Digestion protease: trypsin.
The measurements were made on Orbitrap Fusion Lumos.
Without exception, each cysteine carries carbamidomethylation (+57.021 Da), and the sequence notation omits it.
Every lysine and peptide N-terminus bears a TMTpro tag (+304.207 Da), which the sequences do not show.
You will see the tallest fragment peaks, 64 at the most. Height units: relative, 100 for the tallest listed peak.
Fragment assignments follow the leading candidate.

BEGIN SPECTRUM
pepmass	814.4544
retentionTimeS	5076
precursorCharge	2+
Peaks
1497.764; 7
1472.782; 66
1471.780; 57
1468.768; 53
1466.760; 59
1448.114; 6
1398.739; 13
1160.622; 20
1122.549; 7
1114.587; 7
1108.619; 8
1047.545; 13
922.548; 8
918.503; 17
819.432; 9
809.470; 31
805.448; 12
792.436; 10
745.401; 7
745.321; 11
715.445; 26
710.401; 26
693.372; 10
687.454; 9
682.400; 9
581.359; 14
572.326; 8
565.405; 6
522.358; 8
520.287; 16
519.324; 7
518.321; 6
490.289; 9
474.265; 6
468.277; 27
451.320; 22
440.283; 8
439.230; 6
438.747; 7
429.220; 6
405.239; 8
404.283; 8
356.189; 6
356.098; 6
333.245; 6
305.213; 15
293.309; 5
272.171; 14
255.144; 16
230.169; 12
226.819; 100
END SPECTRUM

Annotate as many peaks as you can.
272.171 -> y2, 520.287 -> y4, 819.432 -> y7, 918.503 -> y8, 1047.545 -> y9, 1160.622 -> y10, 468.277 -> b1, 581.359 -> b2, 710.401 -> b3, 809.470 -> b4, 922.548 -> b5, 1108.619 -> b7, 255.144 -> y2-NH3, 356.189 -> y3-NH3, 440.283 -> a1, 682.400 -> a3, 805.448 -> precursor-H2O^2, 305.213 -> whole tag

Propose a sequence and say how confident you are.
YIEVIGEFTPR
Posterior probability: 99%